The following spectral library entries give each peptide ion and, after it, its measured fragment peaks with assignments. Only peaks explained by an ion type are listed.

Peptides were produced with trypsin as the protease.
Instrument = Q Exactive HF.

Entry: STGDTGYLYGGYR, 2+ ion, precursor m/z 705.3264
361.1340 94 b4+
452.2256 350 y4+
615.3000 234 y5+
696.8105 88 precursor-NH3++
728.3724 696 y6+
891.4347 233 y7+
948.4540 999 y8+
1049.5194 404 y9+
1164.5422 189 y10+
1221.5552 663 y11+
Match confidence: 99%

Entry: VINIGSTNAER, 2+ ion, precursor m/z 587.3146
185.1659 126 a2+
213.1579 101 b2+
327.1995 272 b3+
375.2005 38 y3+
472.2297 45 y9-H2O++
481.2359 54 y9++
489.2433 30 y4+
578.3133 67 precursor-H2O++
578.7999 45 precursor-NH3++
677.3146 105 y6+
685.3965 30 b7+
716.3383 32 y7-H2O+
734.3411 999 y7+
847.4279 195 y8+
944.4413 30 y9-NH3+
961.4799 472 y9+
1074.5385 35 y10+
Match confidence: 99%

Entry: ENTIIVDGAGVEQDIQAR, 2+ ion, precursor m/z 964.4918
244.0918 65 b2+
246.1553 45 y2+
327.1296 262 b3-H2O+
345.1409 237 b3+
374.2173 104 y3+
440.2145 460 b4-H2O+
458.2269 280 b4+
487.2947 102 y4+
553.3047 122 b5-H2O+
571.3080 254 b5+
602.3286 72 y5+
652.3741 108 b6-H2O+
670.3856 61 b6+
730.3781 44 y6+
785.4033 66 b7+
859.4247 303 y7+
896.4377 45 b9-NH3+
913.4688 75 b9+
955.4814 52 precursor-H2O++
958.4963 41 y8+
970.4745 43 b10+
1015.5245 459 y9+
1069.5339 61 b11+
1086.5620 104 y10+
1143.5779 546 y11+
1240.5962 57 y12-H2O+
1258.6118 999 y12+
1339.6586 61 y13-H2O+
1357.6853 637 y13+
1452.7437 59 y14-H2O+
1470.7617 248 y14+
Match confidence: 99%